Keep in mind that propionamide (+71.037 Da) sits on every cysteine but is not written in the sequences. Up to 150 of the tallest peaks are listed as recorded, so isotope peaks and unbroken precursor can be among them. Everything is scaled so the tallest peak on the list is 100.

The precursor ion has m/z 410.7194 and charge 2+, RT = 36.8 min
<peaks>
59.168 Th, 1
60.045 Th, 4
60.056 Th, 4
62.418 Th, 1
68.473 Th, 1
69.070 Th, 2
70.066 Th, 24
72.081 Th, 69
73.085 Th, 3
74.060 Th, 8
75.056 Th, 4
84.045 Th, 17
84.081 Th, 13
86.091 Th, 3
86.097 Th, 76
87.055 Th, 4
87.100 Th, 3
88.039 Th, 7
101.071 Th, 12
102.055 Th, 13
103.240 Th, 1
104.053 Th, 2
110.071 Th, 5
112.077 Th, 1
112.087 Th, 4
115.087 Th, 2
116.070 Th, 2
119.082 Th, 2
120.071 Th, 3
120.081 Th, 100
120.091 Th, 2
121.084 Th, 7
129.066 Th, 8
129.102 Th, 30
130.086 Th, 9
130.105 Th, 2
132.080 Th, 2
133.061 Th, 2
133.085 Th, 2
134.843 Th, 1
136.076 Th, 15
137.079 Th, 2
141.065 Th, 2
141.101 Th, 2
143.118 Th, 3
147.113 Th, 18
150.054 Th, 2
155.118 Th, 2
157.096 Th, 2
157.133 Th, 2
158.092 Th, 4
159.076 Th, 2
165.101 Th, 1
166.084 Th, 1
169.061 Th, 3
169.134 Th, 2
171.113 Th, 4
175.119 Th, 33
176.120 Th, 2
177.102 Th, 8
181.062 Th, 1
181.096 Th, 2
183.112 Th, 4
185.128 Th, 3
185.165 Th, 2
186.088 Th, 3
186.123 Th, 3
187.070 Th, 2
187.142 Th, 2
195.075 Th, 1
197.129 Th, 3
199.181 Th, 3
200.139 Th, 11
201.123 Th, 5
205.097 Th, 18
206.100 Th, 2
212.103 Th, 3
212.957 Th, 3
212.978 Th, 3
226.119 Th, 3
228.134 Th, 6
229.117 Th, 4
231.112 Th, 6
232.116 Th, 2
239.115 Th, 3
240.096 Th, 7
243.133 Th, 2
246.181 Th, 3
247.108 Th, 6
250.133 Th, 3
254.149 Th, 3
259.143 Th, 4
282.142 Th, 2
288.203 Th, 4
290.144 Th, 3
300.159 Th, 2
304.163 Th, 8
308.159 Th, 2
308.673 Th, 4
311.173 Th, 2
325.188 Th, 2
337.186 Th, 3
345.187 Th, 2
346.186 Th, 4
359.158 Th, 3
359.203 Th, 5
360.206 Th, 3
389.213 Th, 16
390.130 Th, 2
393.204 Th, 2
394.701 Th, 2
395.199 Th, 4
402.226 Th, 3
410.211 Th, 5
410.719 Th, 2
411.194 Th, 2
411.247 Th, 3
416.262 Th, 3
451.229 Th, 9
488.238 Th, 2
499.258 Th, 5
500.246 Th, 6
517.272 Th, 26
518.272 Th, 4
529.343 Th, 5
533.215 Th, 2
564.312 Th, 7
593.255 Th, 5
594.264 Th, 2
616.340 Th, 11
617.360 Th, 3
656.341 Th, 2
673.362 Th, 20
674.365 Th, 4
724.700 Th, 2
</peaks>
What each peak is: 175.12 = y1+ | 290.14 = y2+ | 389.21 = y3+ | 517.27 = y4+ | 259.14 = y4++ | 616.34 = y5+ | 308.67 = y5++ | 673.36 = y6+ | 337.19 = y6++ | 205.10 = b2+ | 304.16 = b3+ | 158.09 = y1-NH3+ | 499.26 = y4-H2O+ | 500.25 = y4-NH3+ | 250.13 = y4-H2O++ | 300.16 = y5-NH3++ | 656.34 = y6-NH3+ | 177.10 = a2+ | 410.72 = parent++ | 129.10 = int(GV-CO) | 157.10 = int(GV) | 200.14 = int(VQ-CO) | 228.13 = int(VQ) | 72.08 = Imm-V | 84.05 = Imm-Q-NH3 | 88.04 = Imm-D | 101.07 = Imm-Q | 112.09 = Imm-R-NH3 | 120.08 = Imm-F | 73.09 = Imm-V isotope | 121.08 = Imm-F isotope | 130.11 = int(GV-CO) isotope | 176.12 = y1+ isotope | 206.10 = b2+ isotope | 518.27 = y4+ isotope | 674.37 = y6+ isotope
Best hit: FGVQVDR - very strong
Calculated monoisotopic mass: 819.4239 Da; Error: +0.4 ppm; Bonds covered: 6 of 6; Taxon: Bos taurus; Measured neutral mass: 819.424 Da

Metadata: Sample: Bos taurus. Sample details: strain: German Holstein; material: kidney cortex and medulla; medium: total mixed ration, 15% crude protein. The digesting enzyme was trypsin. Tandem mass spectra were obtained on Q Exactive HF.